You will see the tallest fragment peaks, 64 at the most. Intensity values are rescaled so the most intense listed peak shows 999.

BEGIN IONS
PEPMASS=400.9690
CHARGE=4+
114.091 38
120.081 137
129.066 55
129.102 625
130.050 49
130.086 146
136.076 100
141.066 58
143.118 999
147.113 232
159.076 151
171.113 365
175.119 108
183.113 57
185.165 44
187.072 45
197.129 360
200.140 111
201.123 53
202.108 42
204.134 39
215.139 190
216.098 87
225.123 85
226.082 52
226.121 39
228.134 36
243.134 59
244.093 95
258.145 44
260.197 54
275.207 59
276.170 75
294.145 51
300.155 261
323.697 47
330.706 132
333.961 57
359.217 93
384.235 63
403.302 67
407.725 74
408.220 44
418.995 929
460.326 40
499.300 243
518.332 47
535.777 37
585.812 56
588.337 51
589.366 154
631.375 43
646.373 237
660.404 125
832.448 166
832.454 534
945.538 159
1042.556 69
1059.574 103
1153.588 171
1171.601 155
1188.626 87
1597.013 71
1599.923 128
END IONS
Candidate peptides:
1. GIELENID(cam)AADKKK: highly likely, 90%
Modified residues: carbamidomethylation on D8
Theoretical neutral mass: 1599.8468 Da
Mass error: +0.1 ppm
Matched intensity: 63%
Cleavages seen: 12 of 13
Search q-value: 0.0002
Order taken from the database: G1-I2
Interpreted peaks:
129.102 → y1-18
130.086 → y1-17
143.118 → a2
147.113 → y1
159.076 → int(AD-28)
171.113 → b2
187.072 → int(AD)
197.129 → y5^3
200.140 → int(NI-28)
215.139 → int(IE-28)
216.098 → int(EN-28)
225.123 → int(IE-18)
226.082 → int(EN-18)
228.134 → int(NI)
243.134 → int(IE)
244.093 → int(EN)
275.207 → y2
300.155 → b3
330.706 → y6^2
403.302 → y3
407.725 → y7-18^2
408.220 → y7-17^2
518.332 → y4
585.812 → y10-18^2
589.366 → y5
660.404 → y6
832.454 → y7
945.538 → y8
1042.556 → y9-17
1059.574 → y9
1171.601 → y10-17
1188.626 → y10

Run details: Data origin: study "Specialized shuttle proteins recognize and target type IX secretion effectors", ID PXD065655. Organism: Flavobacterium johnsoniae. Experimental condition: strain: CJ1827 (streptomycin-resistant derivative of ATCC 17061); material: cell lysate; medium: Casitone Yeast Extract (CYE); extract: anti-GFP co-immunoprecipitation after DSSO cross-linking. The protease used was trypsin. Mass spectrometer: Q Exactive Plus. The software merged each recognised isotope cluster into one peak at charge 1.